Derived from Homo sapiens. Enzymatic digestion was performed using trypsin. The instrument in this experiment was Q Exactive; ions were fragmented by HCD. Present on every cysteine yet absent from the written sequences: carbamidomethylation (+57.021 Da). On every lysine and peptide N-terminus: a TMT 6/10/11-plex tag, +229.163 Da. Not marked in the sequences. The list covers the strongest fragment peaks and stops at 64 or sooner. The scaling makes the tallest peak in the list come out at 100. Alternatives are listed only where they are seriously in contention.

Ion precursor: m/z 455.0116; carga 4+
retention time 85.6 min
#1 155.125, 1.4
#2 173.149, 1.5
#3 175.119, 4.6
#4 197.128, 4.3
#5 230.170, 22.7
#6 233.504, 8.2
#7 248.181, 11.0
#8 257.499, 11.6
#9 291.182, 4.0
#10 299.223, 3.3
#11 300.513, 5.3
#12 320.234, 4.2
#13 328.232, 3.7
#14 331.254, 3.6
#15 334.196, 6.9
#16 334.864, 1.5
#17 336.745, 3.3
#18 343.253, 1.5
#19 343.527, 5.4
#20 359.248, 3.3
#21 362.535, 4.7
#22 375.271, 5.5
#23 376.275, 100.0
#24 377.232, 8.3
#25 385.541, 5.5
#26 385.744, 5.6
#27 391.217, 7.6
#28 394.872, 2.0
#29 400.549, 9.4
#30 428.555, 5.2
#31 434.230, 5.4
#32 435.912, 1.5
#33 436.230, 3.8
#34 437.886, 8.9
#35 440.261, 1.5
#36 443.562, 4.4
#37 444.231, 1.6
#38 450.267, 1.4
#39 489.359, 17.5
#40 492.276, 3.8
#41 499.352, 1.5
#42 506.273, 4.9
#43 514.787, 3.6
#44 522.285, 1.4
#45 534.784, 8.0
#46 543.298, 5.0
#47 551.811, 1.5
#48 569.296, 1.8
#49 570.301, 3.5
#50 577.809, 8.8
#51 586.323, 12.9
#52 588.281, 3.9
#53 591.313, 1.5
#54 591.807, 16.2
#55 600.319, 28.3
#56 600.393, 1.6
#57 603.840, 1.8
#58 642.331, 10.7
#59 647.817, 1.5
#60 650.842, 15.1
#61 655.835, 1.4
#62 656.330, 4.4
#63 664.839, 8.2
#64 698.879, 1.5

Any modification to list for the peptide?
No modification to report.

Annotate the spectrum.
y1+ 376.28
y2+ 489.36
b1+ 343.25
b2+ 499.35
b3++ 328.23
b4++ 385.74
b4+++ 257.50
b5++ 450.27
b5+++ 300.51
b6++ 514.79
b6+++ 343.53
b7++ 543.30
b7+++ 362.54
b8++ 600.32
b8+++ 400.55
b9++ 664.84
b9+++ 443.56
y1-NH3+ 359.25
y3-H2O+ 600.39
y9-H2O++ 650.84
b4-NH3++ 377.23
b6-NH3++ 506.27
b7-NH3++ 534.78
b8-H2O++ 591.31
b8-NH3++ 591.81
b9-H2O++ 655.84
b9-NH3++ 656.33
whole tag 230.17

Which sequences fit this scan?
* IRRDEEGNEIK	0.99